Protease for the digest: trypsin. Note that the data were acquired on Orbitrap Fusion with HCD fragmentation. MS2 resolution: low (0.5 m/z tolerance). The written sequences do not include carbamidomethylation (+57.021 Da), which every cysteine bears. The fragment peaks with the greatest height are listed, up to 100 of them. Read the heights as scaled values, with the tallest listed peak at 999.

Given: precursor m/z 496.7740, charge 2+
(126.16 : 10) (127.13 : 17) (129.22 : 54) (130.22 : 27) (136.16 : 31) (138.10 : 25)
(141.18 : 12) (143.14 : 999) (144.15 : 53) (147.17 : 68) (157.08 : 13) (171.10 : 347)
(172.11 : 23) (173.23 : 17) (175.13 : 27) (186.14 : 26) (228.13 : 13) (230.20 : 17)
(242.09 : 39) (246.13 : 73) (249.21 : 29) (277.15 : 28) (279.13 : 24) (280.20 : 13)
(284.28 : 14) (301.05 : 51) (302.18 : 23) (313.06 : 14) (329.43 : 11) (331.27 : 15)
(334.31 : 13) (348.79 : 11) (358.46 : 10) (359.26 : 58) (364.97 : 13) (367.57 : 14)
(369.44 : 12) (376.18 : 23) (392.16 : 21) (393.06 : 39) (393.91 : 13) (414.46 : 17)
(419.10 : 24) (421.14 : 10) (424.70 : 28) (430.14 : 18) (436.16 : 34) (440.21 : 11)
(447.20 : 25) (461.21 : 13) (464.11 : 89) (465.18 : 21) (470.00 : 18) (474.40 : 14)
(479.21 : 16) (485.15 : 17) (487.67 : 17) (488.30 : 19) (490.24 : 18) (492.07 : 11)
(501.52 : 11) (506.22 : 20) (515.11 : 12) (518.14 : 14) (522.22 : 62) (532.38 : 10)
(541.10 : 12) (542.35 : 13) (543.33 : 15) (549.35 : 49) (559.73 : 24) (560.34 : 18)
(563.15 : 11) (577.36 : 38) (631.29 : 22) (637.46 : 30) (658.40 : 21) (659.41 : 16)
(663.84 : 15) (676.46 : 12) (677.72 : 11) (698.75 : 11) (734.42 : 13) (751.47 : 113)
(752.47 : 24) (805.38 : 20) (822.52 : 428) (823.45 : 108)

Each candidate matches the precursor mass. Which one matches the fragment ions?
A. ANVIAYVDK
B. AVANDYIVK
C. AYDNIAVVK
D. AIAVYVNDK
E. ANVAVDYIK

Selected: B, AVANDYIVK. Matched b and y ion counts: 3 for A, 11 for B, 5 for C, 5 for D and 4 for E.

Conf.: 99%
Assigned peaks:
136.16 → Imm-Y
143.14 → a_2
147.17 → y_1
171.10 → b_2
242.09 → b_3
246.13 → y_2
359.26 → y_3
522.22 → y_4
637.46 → y_5
751.47 → y_6
752.47 → y_6 isotope
822.52 → y_7
823.45 → y_7 isotope